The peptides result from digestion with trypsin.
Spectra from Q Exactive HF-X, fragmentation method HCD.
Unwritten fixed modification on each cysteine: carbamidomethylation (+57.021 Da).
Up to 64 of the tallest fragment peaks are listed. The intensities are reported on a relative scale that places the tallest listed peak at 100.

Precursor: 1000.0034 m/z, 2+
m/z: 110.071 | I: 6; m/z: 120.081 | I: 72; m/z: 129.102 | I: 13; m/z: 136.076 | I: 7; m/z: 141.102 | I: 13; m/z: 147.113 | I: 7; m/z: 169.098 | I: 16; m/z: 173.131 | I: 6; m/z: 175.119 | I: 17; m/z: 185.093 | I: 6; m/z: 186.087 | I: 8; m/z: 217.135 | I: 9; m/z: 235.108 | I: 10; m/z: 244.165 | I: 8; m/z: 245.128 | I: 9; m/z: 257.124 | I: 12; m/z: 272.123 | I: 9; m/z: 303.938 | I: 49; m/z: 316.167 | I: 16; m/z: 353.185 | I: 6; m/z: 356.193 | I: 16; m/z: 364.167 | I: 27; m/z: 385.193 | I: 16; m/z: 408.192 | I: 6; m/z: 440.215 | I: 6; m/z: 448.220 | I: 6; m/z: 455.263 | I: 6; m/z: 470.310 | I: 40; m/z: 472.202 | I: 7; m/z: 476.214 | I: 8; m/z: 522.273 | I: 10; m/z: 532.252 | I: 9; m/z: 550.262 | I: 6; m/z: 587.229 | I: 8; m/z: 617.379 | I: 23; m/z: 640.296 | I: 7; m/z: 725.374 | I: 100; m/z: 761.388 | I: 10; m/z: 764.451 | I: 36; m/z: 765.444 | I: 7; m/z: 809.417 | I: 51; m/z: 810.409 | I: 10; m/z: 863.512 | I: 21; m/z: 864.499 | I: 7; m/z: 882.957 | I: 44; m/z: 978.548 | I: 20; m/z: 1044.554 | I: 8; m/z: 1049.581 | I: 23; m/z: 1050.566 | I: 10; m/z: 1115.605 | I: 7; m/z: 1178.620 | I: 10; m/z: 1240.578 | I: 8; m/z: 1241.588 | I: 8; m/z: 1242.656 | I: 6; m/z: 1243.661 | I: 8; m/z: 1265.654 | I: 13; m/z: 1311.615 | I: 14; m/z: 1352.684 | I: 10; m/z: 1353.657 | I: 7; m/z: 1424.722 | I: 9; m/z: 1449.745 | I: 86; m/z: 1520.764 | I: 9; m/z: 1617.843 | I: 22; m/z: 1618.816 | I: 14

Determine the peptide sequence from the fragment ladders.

Taking the precursor at m/z 1000.0034 with its charge of 2+, we get a neutral mass of 1997.992 Da.

We read the y series from the C-terminus, starting from water plus a proton (19.018):
y1 175.119: +156.101 = R
y ion 470.310: +295.191 = residues not identified by this step
y ion 617.379: +147.069 = F
y ion 764.451: +147.072 = F
y ion 863.512: +99.061 = V
y ion 978.548: +115.036 = D
y ion 1049.581: +71.033 = A
y ion 1178.620: +129.039 = E
y ion 1265.654: +87.034 = S
y ion 1352.684: +87.030 = S
y ion 1449.745: +97.061 = P
y ion 1520.764: +71.019 = A
MH+ - last y ion: 478.24 = residues not identified by this step

Start at 1.007 (a proton) and follow the b series from the N-terminus:
b2 235.108: +234.101 = maybe A + Y, or F + S, or H + P; order not shown
b ion 550.262: +315.154 = residues not identified by this step

Between the cleavages of b 235.108 and y 1520.764, by the precursor mass: 244.13 = maybe F + P, or L/I + M; order not shown

Combined: [234.101][244.13]APSSEADVFF[295.191]R. These steps give only the mass of each gap.

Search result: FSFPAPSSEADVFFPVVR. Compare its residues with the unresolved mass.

234.101 = FS (calculated 234.100)
244.13 = FP (calculated 244.121)
295.191 = PVV (calculated 295.190)
Peptide mass: 1997.989 Da (calculated).

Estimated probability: 99%
Identified fragments: 175.12 is y1 +R | 470.31 is y4 +PVV | 617.38 is y5 +F | 764.45 is y6 +F | 863.51 is y7 +V | 978.55 is y8 +D | 1049.58 is y9 +A | 1178.62 is y10 +E | 1265.65 is y11 +S | 1352.68 is y12 +S | 1449.75 is y13 +P | 725.37 is y13(2+) | 1520.76 is y14 +A | 1617.84 is y15 +P | 809.42 is y15(2+) | 882.96 is y16(2+) +F | 235.11 is b2 +FS | 550.26 is b5 +FPA | 364.17 is b3-H2O | 532.25 is b5-H2O | 522.27 is a5 | 141.10 is internal PA-CO | 169.10 is internal PA | 185.09 is internal PS | 217.14 is internal FP-CO | 245.13 is internal FP | 272.12 is internal PSS | 316.17 is internal FPA | 353.19 is internal PAPS | 440.22 is internal PAPSS | 472.20 is internal PSSEA | 587.23 is internal PSSEAD | 120.08 is imm F